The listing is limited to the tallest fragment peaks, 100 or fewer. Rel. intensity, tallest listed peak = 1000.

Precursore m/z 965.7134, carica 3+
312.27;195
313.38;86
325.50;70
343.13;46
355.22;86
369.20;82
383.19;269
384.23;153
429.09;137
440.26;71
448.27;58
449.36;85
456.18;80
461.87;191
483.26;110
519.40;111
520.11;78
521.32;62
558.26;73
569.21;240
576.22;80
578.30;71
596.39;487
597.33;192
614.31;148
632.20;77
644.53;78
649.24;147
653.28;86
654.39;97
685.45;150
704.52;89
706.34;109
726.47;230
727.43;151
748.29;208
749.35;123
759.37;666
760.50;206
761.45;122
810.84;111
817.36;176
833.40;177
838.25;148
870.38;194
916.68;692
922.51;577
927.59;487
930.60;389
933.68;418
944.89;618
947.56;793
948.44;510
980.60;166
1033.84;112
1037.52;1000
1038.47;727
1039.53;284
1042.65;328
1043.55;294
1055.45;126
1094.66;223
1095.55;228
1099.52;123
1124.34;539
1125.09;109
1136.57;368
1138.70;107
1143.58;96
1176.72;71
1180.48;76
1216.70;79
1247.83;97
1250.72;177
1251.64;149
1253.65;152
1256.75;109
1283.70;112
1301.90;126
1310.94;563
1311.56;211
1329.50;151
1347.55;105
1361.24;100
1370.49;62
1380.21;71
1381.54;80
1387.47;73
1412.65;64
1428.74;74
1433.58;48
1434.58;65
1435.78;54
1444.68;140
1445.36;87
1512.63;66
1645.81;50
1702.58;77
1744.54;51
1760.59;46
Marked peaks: y(2) +HR = 312.27; y(3) +A = 383.19; y(5) +NV = 596.39; y(6) +Y = 759.37; y(7) +Y = 922.51; y(7)++ = 461.87; y(8) +D = 1037.52; y(8)++ = 519.40; y(9) +V = 1136.57; y(10) +N = 1250.72; y(12)++ +NS = 726.47; y(17)++ = 1042.65; y(18)++ +Y = 1124.34; y(21)++ +DEE = 1310.94; y(22)+++ +K = 916.68; b(4) = 520.11; b(5) +E = 649.24; b(8) +YDD(+57.02) = 1099.52; b(10) +DD = 1329.50; b(22)++ = 1361.24; y(5)-H2O = 578.30; y(12)-NH3 = 1434.58; b(5)-NH3 = 632.20; b(10)-H2O = 1311.56; b(21)-H2O++ = 1283.70; y(5) 13C = 597.33; y(6) 13C = 760.50; y(8) 13C = 1038.47; y(10) 13C = 1251.64
Candidate peptides:
1. M(+15.99)KDEEYDD(+57.02)DDDNSNVDYYNVAHR - 35%
2. M(+15.99)KDEEYD(+57.02)DDDDNSNVDYYNVAHR - 15%
3. M(+15.99)KDEEYDDD(+57.02)DDNSNVDYYNVAHR - 5%
4. M(+15.99)KDEEYDDDD(+57.02)DNSNVDYYNVAHR - 5%

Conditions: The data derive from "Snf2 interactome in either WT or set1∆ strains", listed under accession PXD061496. The specimen is from Saccharomyces cerevisiae. Experimental condition: material: Snf2-GFP affinity purification; extract: GFP nanobody pull-down, in-gel trypsin digest. Proteins were cut into peptides with trypsin. Acquired on Orbitrap Fusion. Fragments were measured at unit resolution, so match them within 0.5 m/z.